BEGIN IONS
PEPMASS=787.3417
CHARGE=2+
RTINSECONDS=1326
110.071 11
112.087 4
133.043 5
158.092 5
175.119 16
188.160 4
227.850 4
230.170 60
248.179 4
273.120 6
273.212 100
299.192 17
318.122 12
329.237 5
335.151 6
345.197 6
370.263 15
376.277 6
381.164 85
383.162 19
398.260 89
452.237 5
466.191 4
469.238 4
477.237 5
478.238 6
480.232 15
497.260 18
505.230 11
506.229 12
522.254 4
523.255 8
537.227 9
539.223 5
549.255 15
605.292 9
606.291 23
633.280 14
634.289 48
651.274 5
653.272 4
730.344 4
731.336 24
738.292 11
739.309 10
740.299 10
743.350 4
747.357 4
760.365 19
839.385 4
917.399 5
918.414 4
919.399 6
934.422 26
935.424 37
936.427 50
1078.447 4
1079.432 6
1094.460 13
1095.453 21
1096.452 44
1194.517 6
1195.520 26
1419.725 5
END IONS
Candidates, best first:
- [TMT6plex]-C[Trioxidation]VC[Carbamidomethyl]PVSNAMC[Carbamidomethyl]R	good
Chemical formula: C57[13C]4H105N18[15N]O21S4
Matched intensity: 28%
From protein: EGF-containing fibulin-like extracellular matrix protein 1 (EFEMP1, Q12805)
Residues: 377-387
Species: Homo sapiens
Neutral mass: 1572.669 Da
Residues the ladder does not order: P4-S6
Identified fragments:
* 112.087 = immonium R-NH3
* 133.043 = immonium C(cam)
* 158.092 = y1-NH3
* 175.119 = y1
* 230.170 = intact tag
* 273.120 = SNA internal
* 318.122 = y2-NH3
* 335.151 = y2
* 381.164 = b1
* 452.237 = a2
* 466.191 = y3
* 469.238 = PVSNA internal
* 480.232 = b2
* 537.227 = y4
* 539.223 = y9-NH3++
* 651.274 = y5
* 917.399 = y8-NH3
* 934.422 = y8
* 1094.460 = y9

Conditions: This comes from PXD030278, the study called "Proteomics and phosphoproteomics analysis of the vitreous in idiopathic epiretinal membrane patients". Taxonomy: Homo sapiens. Sample conditions: material: vitreous humor. The proteins were cleaved with trypsin. Acquired on Orbitrap Exploris 480 with HCD.